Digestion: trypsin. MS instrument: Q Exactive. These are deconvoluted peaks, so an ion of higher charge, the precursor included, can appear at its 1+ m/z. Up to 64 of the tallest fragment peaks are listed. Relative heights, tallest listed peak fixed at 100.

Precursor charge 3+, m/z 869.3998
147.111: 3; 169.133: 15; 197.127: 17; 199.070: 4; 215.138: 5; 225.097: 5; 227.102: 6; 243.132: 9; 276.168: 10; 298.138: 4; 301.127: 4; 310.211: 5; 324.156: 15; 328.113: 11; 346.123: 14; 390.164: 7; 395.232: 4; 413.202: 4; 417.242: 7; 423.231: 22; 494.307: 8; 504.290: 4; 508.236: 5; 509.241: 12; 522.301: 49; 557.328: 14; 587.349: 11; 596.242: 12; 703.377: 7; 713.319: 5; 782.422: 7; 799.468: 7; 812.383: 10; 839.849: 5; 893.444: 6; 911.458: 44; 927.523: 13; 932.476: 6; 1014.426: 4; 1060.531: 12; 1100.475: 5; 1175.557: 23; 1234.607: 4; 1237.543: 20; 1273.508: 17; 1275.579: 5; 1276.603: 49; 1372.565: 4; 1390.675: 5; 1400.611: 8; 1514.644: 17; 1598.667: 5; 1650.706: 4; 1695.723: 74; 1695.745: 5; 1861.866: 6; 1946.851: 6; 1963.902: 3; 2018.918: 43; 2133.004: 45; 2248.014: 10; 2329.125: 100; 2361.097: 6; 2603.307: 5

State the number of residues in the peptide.
23 residues in total.

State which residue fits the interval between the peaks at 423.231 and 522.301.
Here the gap is 99.070, a match for valine (V) with its residue mass of 99.068.

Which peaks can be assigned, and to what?
596.242 y4 | 1014.426 y8 | 1273.508 y11 | 1372.565 y12 | 1598.667 y14 | 1695.723 y15 | 225.097 b2 | 423.231 b4 | 522.301 b5 | 782.422 b7 | 911.458 b8 | 1234.607 b11 | 1390.675 b13 | 1695.745 b16 | 839.849 y15-NH3^2 | 504.290 b5-H2O | 893.444 b8-H2O | 494.307 a5 | 390.164 int PYE

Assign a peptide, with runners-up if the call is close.
HSVVVPYEPPEVGSDCTTIHYNY - 99%